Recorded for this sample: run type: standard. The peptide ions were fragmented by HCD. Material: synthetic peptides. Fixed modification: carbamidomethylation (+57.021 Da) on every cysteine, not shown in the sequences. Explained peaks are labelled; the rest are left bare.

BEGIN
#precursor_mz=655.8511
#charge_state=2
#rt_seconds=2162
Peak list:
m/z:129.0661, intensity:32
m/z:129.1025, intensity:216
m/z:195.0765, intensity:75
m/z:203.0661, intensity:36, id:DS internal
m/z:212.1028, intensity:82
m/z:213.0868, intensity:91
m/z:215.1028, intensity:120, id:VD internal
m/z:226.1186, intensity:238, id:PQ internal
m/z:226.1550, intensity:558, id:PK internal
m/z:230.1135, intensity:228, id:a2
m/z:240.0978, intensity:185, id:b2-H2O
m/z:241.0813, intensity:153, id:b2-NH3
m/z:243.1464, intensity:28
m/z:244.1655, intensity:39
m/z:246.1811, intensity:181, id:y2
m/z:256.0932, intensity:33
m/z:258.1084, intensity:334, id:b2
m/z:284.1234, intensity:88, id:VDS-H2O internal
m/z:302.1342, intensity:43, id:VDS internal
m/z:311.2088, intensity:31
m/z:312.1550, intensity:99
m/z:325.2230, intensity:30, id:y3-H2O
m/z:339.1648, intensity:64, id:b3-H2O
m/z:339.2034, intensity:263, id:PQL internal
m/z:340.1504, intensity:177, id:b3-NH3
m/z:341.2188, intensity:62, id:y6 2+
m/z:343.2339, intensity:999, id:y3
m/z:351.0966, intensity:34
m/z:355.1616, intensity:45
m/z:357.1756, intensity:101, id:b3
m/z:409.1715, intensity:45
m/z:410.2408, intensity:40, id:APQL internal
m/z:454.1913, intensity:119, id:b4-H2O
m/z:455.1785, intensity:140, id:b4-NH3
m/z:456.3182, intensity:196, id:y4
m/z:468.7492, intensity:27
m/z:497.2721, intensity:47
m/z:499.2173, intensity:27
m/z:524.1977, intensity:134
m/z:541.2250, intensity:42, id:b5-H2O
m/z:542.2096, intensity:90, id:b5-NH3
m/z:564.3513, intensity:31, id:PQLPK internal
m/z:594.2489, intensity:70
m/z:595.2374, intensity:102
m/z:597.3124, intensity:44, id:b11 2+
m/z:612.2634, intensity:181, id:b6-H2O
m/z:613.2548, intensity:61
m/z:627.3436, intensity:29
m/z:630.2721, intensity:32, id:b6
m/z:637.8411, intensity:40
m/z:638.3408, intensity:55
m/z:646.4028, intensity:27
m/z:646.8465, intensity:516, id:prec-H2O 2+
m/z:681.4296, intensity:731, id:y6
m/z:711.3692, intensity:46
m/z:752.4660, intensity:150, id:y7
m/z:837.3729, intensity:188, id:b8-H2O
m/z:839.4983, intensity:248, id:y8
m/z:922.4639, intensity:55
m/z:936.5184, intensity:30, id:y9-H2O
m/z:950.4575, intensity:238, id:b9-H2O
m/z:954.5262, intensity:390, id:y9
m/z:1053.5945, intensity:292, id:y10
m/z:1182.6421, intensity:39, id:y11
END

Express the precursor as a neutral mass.
1309.688 Da, found by subtracting 1.00728 from the m/z and multiplying the difference by 2.

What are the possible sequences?
QEVDSAPQLPKV [99%]